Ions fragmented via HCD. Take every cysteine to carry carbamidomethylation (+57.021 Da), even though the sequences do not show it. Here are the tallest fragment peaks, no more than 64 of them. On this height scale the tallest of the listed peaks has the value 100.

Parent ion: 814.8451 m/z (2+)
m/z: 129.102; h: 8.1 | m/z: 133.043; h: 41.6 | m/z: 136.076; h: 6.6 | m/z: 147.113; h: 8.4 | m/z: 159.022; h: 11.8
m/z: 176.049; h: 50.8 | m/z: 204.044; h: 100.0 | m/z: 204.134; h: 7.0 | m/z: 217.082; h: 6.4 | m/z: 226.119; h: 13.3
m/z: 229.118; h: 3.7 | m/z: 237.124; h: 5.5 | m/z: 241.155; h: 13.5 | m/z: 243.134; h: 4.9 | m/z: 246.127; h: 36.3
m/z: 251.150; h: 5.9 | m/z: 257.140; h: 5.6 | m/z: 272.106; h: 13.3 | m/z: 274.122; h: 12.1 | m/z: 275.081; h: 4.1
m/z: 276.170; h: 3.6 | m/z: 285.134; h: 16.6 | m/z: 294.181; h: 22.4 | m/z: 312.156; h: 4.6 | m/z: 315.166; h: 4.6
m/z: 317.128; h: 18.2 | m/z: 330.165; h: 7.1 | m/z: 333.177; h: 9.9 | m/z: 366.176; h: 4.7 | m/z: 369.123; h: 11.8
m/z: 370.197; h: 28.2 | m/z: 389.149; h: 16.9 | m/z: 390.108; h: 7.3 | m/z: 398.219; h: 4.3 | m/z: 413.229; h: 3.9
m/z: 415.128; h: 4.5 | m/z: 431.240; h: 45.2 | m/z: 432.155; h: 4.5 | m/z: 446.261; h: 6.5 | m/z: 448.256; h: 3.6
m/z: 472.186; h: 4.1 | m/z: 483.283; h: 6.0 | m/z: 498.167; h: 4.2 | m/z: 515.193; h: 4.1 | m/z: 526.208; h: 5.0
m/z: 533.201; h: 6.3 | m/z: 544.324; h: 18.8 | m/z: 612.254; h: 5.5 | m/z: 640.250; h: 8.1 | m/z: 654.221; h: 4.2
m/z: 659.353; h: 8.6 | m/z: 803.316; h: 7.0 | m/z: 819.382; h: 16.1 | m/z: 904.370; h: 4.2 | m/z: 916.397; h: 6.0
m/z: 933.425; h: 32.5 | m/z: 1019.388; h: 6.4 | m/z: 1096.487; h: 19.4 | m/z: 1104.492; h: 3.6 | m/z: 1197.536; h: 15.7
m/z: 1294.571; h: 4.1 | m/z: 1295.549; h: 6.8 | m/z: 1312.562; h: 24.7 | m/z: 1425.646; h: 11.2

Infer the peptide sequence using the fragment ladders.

Precursor neutral mass is 1627.676 Da (m/z 814.8451, charge state 2+).

From a start of water plus a proton (19.018), the y ions read from the C-terminal end:
y1 147.113: +128.095 = K
y2 294.181: +147.068 = F
y3 431.240: +137.059 = H
y4 544.324: +113.084 = L/I
y5 659.353: +115.029 = D
y6 819.382: +160.029 = C(+57.02)
y7 933.425: +114.043 = N
y8 1096.487: +163.062 = Y
y9 1197.536: +101.049 = T
y10 1312.562: +115.026 = D
y11 1425.646: +113.084 = L/I
Subtracting the last y ion from MH+: 203.04 = C(+57.02) with the terminal +43.01

The b ions, taken from the N-terminus, build up from a proton (1.007):
b1 204.044: +203.037 = C(+57.02) with the terminal +43.01
b2 317.128: +113.084 = L/I
b3 432.155: +115.027 = D
b4 533.201: +101.046 = T

This spectrum was matched to (+43.01)-CLDTYNCDLHFK, which has a computed mass of 1627.676 Da. Caveat: nothing in these steps tells L from I.

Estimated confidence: 99%
Ions assigned:
129.102,y1-H2O
133.043,imm. C(cam)
136.076,imm. Y
147.113,y1
176.049,a1
204.044,b1
217.082,int. DT
229.118,int. LD
251.150,int. LH
257.140,int. HF-CO
275.081,int. NC
276.170,y2-H2O
285.134,int. HF
294.181,y2
312.156,int. LDT-H2O
317.128,b2
330.165,int. LDT
366.176,int. DLH
389.149,int. CDL
390.108,int. NCD
398.219,int. LHF
413.229,y3-H2O
431.240,y3
432.155,b3
515.193,b4-H2O
526.208,int. CDLH
533.201,b4
544.324,y4
659.353,y5
819.382,y6
916.397,y7-NH3
933.425,y7
1096.487,y8
1197.536,y9
1312.562,y10
1425.646,y11